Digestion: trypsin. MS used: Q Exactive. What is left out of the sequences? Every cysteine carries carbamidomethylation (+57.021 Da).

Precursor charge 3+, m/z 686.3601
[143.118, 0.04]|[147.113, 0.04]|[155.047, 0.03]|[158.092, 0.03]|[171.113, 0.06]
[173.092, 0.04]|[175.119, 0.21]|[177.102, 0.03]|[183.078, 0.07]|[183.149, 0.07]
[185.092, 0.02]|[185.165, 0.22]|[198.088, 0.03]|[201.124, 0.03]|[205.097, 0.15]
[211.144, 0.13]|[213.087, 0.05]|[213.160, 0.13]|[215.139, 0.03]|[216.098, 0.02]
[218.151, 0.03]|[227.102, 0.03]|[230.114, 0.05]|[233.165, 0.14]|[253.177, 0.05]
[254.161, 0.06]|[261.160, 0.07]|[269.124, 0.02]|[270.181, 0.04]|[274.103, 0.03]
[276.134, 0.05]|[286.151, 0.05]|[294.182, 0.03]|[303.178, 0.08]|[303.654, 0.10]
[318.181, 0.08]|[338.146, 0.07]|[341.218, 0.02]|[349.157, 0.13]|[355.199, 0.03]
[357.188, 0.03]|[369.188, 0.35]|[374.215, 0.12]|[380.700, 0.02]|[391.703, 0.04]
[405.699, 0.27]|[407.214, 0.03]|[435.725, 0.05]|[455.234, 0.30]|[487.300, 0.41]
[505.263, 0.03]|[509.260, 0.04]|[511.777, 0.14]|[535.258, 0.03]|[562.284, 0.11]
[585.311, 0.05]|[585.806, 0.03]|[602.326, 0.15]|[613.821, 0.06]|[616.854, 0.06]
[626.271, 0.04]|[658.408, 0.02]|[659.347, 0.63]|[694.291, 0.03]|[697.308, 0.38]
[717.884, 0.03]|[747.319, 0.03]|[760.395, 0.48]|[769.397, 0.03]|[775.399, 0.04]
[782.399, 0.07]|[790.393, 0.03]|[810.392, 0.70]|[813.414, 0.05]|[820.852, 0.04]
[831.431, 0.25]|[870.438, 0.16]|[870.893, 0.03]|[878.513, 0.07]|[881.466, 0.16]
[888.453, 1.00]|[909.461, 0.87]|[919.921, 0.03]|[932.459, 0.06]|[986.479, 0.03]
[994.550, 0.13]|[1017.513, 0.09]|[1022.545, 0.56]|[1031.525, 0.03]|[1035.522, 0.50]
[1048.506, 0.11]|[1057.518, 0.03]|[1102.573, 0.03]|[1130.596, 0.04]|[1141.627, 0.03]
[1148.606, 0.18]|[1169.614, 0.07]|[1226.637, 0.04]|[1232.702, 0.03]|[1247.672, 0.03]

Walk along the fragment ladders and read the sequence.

The 3+ precursor ion, m/z 686.3601, has neutral mass 2056.058 Da.

Reading the y ions from the C-terminus, with water plus a proton (19.018) as the start:
y1 175.119: +156.101 = R
y2 303.178: +128.059 = Q
y3 374.215: +71.037 = A
y4 487.300: +113.085 = L/I
y5 602.326: +115.026 = D
y6 659.347: +57.021 = G
y7 760.395: +101.048 = T
y8 831.431: +71.036 = A
y9 888.453: +57.022 = G
y10 1035.522: +147.069 = F
y11 1148.606: +113.084 = L/I
y12 1247.672: +99.066 = V
Last y -> MH+ (whole peptide): 809.39 = a gap (residues unknown)

From the N-terminus, the b series, with one proton (1.007) as its origin:
b2 254.161: +253.154 = a gap, perhaps P + R
b3 369.188: +115.027 = D
b5 626.271: +257.083 = a gap, perhaps C(+57.02) + P, or E + Q
b6 697.308: +71.037 = A
b7 810.392: +113.084 = L/I
b8 909.461: +99.069 = V
b9 1022.545: +113.084 = L/I
b10 1169.614: +147.069 = F
b11 1226.637: +57.023 = G

Combined: [253.154]D[257.083]ALVLFGATGDLAQR. These steps give only the mass of each gap. Read L as L or I.

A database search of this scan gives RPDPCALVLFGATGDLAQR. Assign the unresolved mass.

Gap 253.154 -> RP (253.154)
Gap 257.083 -> PC[Carbamidomethyl] (257.083)
Peptide mass: 2056.052 Da (calculated).

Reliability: 99%
Fragment assignments: 175.119 (y1), 303.178 (y2), 374.215 (y3), 487.300 (y4), 602.326 (y5), 659.347 (y6), 760.395 (y7), 380.700 (y7^2+), 831.431 (y8), 888.453 (y9), 1035.522 (y10), 1148.606 (y11), 1247.672 (y12), 254.161 (b2), 369.188 (b3), 626.271 (b5), 697.308 (b6), 349.157 (b6^2+), 810.392 (b7), 405.699 (b7^2+), 909.461 (b8), 455.234 (b8^2+), 1022.545 (b9), 511.777 (b9^2+), 1169.614 (b10), 585.311 (b10^2+), 1226.637 (b11), 613.821 (b11^2+), 158.092 (y1-NH3), 286.151 (y2-NH3), 357.188 (y3-NH3), 813.414 (y8-H2O), 407.214 (y8-H2O^2+), 870.438 (y9-H2O), 435.725 (y9-H2O^2+), 1017.513 (y10-H2O), 509.260 (y10-H2O^2+), 1130.596 (y11-H2O), 782.399 (a7), 881.466 (a8), 994.550 (a9), 173.092 (int AT), 177.102 (int FG-CO), 185.092 (int PD-CO), 185.165 (int LV-CO), 205.097 (int FG), 213.087 (int PD), 213.160 (int LV), 230.114 (int GAT), 233.165 (int LF-CO), 261.160 (int LF), 274.103 (int TGD), 276.134 (int FGA), 318.181 (int LFG)
Probable second peptide in the scan: EAHPGMAFVDGDAHGFVVLEVGGTEAK (4+, m/z 685.83): 147.113 (y1), 218.151 (y2), 338.146 (b3), 505.263 (y5), 562.284 (y6), 790.393 (y8)